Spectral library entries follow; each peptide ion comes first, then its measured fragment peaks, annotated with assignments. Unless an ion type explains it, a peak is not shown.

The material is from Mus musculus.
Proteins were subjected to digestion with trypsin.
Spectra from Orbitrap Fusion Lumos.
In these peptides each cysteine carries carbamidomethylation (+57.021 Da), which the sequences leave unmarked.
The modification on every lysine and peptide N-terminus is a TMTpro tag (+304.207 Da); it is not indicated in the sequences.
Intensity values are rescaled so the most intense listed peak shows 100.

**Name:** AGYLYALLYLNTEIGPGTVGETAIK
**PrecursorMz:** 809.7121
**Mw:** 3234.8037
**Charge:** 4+
Mass, Height, Annotation
136.076, 85, immonium Y
155.082, 6, GP internal
216.099, 10, NT internal
238.120, 11, PGT-18 internal
249.161, 8, YL-28 internal
256.130, 6, PGT internal
277.158, 5, YL internal
305.217, 5, whole tag
313.152, 5, GPGT internal
433.278, 5, b2
451.322, 86, y1
564.407, 71, y2
596.340, 28, b3
635.445, 29, y3
638.880, 5, y10(2+)
667.387, 5, y11(2+)
709.424, 100, b4
736.492, 20, y4
872.488, 39, b5
904.552, 6, y6-18
922.556, 25, y6
943.525, 99, b6
1021.623, 6, y7
1056.610, 49, b7
1169.697, 24, b8
1332.763, 8, b9
1333.769, 8, y11
Confidence in the match: almost certain, 99%

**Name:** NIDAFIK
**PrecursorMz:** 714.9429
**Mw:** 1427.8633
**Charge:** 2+
Mass, Height, Annotation
120.082, 27, immonium F
305.216, 43, whole tag
391.269, 13, a1
419.261, 60, b1
451.324, 91, y1
504.355, 12, a2
532.344, 15, b2
564.407, 28, y2
647.370, 100, b3
690.414, 12, a4
711.481, 19, y3
718.409, 67, b4
782.514, 30, y4
837.486, 28, a5
865.479, 71, b5
978.565, 26, b6
Confidence in the match: almost certain, 99%